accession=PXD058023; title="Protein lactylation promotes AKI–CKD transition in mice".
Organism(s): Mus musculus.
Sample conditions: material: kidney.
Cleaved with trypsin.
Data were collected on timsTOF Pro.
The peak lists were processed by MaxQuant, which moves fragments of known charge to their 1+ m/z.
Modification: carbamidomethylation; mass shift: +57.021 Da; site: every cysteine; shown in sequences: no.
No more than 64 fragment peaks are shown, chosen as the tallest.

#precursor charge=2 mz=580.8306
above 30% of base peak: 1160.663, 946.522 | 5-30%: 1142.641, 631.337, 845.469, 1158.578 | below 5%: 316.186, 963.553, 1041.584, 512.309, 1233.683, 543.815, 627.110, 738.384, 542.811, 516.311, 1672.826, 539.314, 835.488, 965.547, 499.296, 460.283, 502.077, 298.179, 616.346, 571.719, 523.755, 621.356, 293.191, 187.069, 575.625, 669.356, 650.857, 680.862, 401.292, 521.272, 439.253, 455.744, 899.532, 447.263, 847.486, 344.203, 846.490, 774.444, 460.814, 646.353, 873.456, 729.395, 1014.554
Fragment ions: [(401.292, "y3 +IIR"), (516.311, "y4 +D"), (631.337, "y5 +D"), (845.469, "y6 +K(+86.04)"), (946.522, "y7 +T"), (316.186, "b3 +TLT"), (873.456, "b7"), (499.296, "y4-NH3"), (1041.584, "y8-H2O"), (298.179, "b3-H2O"), (512.309, "b4-H2O")]
Top hit: TLTK(+86.04)DDIIR
Probability correct: 90%
Other possibilities: none found
PTMs: hydroxyisobutyrylation on K4
Molecular formula: C50H89N13O18
Calculated mass: 1159.6449 Da
Error: +1.5 ppm
Share of listed intensity explained: 30%
Backbone bonds with an ion: 6 of 8
From protein: Insulin-degrading enzyme (Ide, Q9JHR7)
Taxon: Mus musculus
Precursor neutral mass: 1159.647 Da
Residues whose order the peaks leave open: T1-L2, I8-R9